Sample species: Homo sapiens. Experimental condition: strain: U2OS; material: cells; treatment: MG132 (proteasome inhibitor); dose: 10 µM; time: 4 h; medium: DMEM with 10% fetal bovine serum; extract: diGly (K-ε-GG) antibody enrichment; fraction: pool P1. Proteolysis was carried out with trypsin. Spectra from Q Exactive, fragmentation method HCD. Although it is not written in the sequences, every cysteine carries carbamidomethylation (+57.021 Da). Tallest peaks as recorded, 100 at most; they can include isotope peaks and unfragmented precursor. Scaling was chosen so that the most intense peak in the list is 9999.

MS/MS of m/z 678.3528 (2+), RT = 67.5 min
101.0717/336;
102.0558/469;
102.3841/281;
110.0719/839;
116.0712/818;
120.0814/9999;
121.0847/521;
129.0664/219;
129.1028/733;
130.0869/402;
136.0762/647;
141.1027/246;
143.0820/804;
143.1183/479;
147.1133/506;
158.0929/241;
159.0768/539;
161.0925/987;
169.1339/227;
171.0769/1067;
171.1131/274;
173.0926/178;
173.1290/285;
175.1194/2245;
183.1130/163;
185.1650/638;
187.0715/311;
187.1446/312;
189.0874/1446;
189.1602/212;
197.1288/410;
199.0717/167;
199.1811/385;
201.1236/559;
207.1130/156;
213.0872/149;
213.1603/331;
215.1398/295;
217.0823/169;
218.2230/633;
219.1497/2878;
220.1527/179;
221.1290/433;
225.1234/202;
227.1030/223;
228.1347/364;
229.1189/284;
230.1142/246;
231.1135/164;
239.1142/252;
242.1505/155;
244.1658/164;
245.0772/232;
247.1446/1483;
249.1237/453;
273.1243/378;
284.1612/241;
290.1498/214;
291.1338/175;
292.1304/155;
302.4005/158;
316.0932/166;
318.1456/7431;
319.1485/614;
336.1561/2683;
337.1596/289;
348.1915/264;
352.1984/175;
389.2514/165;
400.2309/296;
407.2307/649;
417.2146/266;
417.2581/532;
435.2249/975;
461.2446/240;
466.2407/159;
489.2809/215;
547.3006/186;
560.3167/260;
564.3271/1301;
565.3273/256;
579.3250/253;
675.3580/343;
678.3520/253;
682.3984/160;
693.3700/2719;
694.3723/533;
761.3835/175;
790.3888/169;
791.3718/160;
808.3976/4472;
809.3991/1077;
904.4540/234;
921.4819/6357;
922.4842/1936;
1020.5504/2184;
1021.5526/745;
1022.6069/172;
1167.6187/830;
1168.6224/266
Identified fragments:
102.0558 immonium E
120.0814 immonium F
121.0847 immonium F iso1
158.0929 y1-NH3
161.0925 a2
171.0769 b2-H2O
175.1194 y1
185.1650 VL-CO internal
189.0874 b2
201.1236 LD-CO internal
213.1603 VL internal
217.0823 DE-CO internal
219.1497 FV-CO internal
220.1527 FV-CO internal iso1
221.1290 TF-CO internal
229.1189 LD internal
231.1135 TF-H2O internal
245.0772 DE internal
247.1446 FV internal
249.1237 TF internal
318.1456 b3-H2O
319.1485 b3-H2O iso1
336.1561 b3
337.1596 b3 iso1
348.1915 TFV internal
400.2309 y2-NH3
407.2307 a4
417.2146 b4-H2O
417.2581 y2
435.2249 b4
461.2446 y6^2
547.3006 y3-NH3
564.3271 y3
565.3273 y3 iso1
675.3580 y4-H2O
678.3520 prec^2
693.3700 y4
694.3723 y4 iso1
790.3888 y5-H2O
791.3718 y5-NH3
808.3976 y5
809.3991 y5 iso1
904.4540 y6-NH3
921.4819 y6
922.4842 y6 iso1
1020.5504 y7
1021.5526 y7 iso1
1167.6187 y8
1168.6224 y8 iso1
Candidate: STFVLDEFK(gg)R
Probability correct: 0.99
Precursor error: +2.2 ppm; Intensity explained: 80%; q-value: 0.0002; Measured neutral mass: 1354.691 Da; Residues the ladder does not order: S1-T2